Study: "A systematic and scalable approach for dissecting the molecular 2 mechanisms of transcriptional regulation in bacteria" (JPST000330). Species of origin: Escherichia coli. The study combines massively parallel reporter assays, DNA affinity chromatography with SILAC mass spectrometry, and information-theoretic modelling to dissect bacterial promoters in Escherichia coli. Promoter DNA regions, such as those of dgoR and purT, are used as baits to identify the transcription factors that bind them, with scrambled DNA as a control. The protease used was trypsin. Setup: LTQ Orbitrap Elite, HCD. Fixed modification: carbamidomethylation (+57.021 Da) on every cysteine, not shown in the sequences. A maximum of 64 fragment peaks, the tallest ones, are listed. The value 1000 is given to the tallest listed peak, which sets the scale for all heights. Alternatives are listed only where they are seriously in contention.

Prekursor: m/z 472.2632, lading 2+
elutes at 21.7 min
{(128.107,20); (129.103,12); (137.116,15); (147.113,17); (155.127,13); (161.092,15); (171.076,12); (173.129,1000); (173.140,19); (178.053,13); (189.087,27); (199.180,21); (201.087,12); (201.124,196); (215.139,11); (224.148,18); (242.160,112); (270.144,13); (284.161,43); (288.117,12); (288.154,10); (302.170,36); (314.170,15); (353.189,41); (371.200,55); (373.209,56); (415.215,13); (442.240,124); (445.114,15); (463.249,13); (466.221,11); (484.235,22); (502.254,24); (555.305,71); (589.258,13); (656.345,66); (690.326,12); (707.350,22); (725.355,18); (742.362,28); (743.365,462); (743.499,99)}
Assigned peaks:
- 155.127: y1
- 242.160: y2
- 371.200: y3
- 442.240: y4
- 201.124: b2
- 288.154: b3
- 137.116: y1-H2O
- 224.148: y2-H2O
- 353.189: y3-H2O
- 270.144: b3-H2O
- 173.129: a2
- 463.249: precursor-H2O²⁺
- 161.092: int(ST-CO)
- 171.076: int(ST-H2O)
- 189.087: int(ST)
- 201.087: int(AE)
- 215.139: int(TI)
- 284.161: int(IST-H2O)
- 288.117: int(AES)
- 302.170: int(IST)
- 314.170: int(IAE)
- 373.209: int(STIA)
- 415.215: int(TIAE)
Assignment: SISTIAESK[+8.0142]
Certainty: firm
Not ruled out: none close
Modifications: a heavy SILAC label on K9
Chemical formula: C33[13C]6H70N8[15N]2O16
Error: +0.6 ppm
Intensity explained: 66%
Bond coverage: 6 of 8
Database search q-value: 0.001
Protein: Glutamate decarboxylase beta (gadB, P69911)
Protein positions: 22-30
Measured neutral mass: 942.512 Da
Residues the ladder does not order: S1-I2, T4-I5